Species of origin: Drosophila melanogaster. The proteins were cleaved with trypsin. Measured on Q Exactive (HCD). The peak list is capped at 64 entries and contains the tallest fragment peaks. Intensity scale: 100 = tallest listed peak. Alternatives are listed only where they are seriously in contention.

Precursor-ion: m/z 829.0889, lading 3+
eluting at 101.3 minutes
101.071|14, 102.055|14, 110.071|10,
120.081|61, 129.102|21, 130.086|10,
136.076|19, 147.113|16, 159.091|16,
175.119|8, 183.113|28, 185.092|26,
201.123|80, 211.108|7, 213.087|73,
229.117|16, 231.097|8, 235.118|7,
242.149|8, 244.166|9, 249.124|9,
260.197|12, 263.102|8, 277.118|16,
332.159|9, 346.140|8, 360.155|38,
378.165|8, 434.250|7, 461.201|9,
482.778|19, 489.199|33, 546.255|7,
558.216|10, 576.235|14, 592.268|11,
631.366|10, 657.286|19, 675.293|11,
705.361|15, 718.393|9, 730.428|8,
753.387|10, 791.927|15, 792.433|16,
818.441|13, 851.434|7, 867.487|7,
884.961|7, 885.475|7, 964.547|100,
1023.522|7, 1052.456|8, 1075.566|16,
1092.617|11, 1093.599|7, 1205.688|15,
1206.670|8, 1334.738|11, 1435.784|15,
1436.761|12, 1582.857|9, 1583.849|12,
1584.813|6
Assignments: 147.11 [y1 +K], 260.20 [y2 +L], 631.37 [y5 +EEL], 730.43 [y6 +V], 867.49 [y7 +H], 434.25 [y7^2], 964.55 [y8 +P], 482.78 [y8^2], 1092.62 [y9 +Q], 1205.69 [y10 +L], 1334.74 [y11 +E], 1435.78 [y12 +T], 718.39 [y12^2], 1582.86 [y13 +F], 791.93 [y13^2], 229.12 [b2 +EV], 129.10 [y1-H2O], 130.09 [y1-NH3], 1075.57 [y9-NH3], 211.11 [b2-H2O], 102.06 [a1], 201.12 [a2], 185.09 [int PD-CO], 213.09 [int PD], 231.10 [int TE], 235.12 [int PH], 242.15 [int LQ], 249.12 [int FT], 263.10 [int DF], 277.12 [int FE], 360.16 [int PDF], 378.17 [int FTE], 489.20 [int PDFE], 592.27 [int PHVEE], 705.36 [int PHVEEL], 101.07 [imm(Q)], 110.07 [imm(H)], 120.08 [imm(F)], 792.43 [y13^2 iso1], 1583.85 [y13 iso1]
Match: EVPDFESVFTELQPHVEELLK (99%)
Elemental formula: C114H173N25O37
Theoretical neutral mass: 2484.2424 Da
Matched intensity: 76%
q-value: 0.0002
From protein: RH42110p (Dmel\CG11123, Q7JX95)
Species: Drosophila melanogaster
Observed mass: 2484.245 Da